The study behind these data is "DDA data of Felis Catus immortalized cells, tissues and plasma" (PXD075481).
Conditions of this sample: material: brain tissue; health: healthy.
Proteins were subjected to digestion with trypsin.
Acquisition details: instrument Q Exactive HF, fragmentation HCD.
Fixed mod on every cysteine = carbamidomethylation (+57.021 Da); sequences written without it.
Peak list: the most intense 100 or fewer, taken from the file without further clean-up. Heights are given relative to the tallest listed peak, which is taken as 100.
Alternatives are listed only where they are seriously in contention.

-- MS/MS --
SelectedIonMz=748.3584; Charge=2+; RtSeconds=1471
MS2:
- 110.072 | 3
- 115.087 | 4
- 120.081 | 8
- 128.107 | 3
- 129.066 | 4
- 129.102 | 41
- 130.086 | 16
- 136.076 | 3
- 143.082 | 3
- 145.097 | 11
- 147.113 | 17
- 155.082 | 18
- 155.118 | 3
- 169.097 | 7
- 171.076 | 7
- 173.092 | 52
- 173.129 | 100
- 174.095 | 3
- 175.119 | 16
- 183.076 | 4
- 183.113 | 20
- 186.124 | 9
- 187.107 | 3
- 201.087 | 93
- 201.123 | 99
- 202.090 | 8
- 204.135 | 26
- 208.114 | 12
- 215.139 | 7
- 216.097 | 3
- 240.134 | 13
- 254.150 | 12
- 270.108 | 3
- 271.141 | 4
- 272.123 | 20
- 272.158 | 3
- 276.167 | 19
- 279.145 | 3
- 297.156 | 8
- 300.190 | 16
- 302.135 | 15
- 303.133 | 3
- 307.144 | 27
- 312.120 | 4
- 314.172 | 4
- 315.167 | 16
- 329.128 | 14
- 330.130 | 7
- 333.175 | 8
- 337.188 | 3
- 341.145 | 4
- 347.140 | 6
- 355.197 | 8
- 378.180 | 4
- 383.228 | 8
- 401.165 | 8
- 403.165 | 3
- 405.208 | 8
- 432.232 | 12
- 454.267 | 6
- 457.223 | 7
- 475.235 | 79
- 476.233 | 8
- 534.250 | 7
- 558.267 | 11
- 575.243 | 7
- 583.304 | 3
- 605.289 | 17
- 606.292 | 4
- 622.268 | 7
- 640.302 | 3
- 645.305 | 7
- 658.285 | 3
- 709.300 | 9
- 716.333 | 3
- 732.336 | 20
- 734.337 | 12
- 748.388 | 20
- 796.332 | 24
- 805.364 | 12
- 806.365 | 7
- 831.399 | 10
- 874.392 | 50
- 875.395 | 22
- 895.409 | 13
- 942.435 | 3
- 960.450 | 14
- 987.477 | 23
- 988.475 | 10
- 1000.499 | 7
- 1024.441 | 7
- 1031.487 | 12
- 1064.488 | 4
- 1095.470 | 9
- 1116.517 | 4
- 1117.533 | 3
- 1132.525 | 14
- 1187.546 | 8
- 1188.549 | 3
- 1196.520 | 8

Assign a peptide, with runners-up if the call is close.
1. SIVTAEVSSM(ox)PACK - almost certain

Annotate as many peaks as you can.
- y1-H2O, 129.102
- y1-NH3, 130.086
- y1, 147.113
- a2, 173.129
- b2-H2O, 183.113
- b2, 201.123
- internal VTA-H2O, 254.150
- internal VTA, 272.158
- b3, 300.190
- internal TAE, 302.135
- y2, 307.144
- internal PAC, 329.128
- y3, 378.180
- b4-H2O, 383.228
- internal SM(ox)PA, 403.165
- b5-H2O, 454.267
- y4-H2O, 457.223
- y4, 475.235
- y4 M+1, 476.233
- y5-CH4SO, 558.267
- b6-H2O, 583.304
- y5, 622.268
- y6-CH4SO, 645.305
- y6, 709.300
- y7-CH4SO, 732.336
- y7, 796.332
- y8-CH4SO, 831.399
- y8, 895.409
- y9-CH4SO, 960.450
- y9, 1024.441
- y10-CH4SO, 1031.487
- y10, 1095.470
- y11-CH4SO, 1132.525
- y11, 1196.520

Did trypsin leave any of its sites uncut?
None.

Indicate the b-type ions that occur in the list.
b2 and b3.

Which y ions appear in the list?
y1, y2, y3, y4, y5, y6, y7, y8, y9, y10 and y11.

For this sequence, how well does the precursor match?
-2.4 ppm, based on a calculated m/z of 748.3602.